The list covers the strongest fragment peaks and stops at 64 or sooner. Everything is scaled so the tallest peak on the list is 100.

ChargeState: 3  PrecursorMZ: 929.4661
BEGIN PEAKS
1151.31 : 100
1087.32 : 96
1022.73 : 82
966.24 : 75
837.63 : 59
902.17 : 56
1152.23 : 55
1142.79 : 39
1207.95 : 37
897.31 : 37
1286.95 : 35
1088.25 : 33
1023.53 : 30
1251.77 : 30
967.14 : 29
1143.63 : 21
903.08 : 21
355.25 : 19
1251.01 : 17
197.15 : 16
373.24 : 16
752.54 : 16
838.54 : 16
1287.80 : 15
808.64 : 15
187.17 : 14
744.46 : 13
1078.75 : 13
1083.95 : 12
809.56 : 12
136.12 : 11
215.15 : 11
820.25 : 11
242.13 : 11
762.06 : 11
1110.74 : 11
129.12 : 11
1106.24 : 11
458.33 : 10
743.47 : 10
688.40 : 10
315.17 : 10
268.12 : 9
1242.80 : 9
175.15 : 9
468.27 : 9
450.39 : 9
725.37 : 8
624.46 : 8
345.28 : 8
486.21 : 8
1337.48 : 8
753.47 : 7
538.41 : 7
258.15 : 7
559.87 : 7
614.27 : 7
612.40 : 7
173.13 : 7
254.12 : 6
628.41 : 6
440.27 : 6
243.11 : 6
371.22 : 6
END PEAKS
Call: LTASLQELQEGLQQEMSRPGAAGSER
Conf.: 0.99
Modifications: none
Calculated monoisotopic mass: 2785.3665 Da
Precursor mass error: +3.6 ppm
Matched intensity: 59%
Species: Mus musculus
Stretches of unproven order: G11-L12, M16-R18, P19-E25
Ion assignments: 175.15 is y1 | 187.17 is a2 or b4++ | 197.15 is b2-H2O | 215.15 is b2 | 258.15 is a3 | 268.12 is b3-H2O | 345.28 is a4 | 355.25 is b4-H2O | 373.24 is b4 | 458.33 is a5 | 468.27 is b5-H2O | 486.21 is b5 | 559.87 is y11++ | 614.27 is b6 | 624.46 is y12++ | 688.40 is y13++ | 725.37 is b7-H2O or y20+++ | 743.47 is b7 | 744.46 is y8 | 752.54 is y14++ | 837.63 is y16++ | 902.17 is y17++ | 966.24 is y18++ | 1022.73 is y19++ | 1087.32 is y20++ | 1151.31 is y21++ | 1207.95 is y22++ | 1251.01 is y23++ | 1286.95 is y24++ | 1337.48 is y25++

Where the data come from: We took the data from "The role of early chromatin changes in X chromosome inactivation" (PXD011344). The analysed material came from Mus musculus. Digestion protease: trypsin. For these measurements the instrument was Orbitrap Fusion and fragmentation was done by HCD. Fragment masses are of low resolution, good to about 0.5 m/z.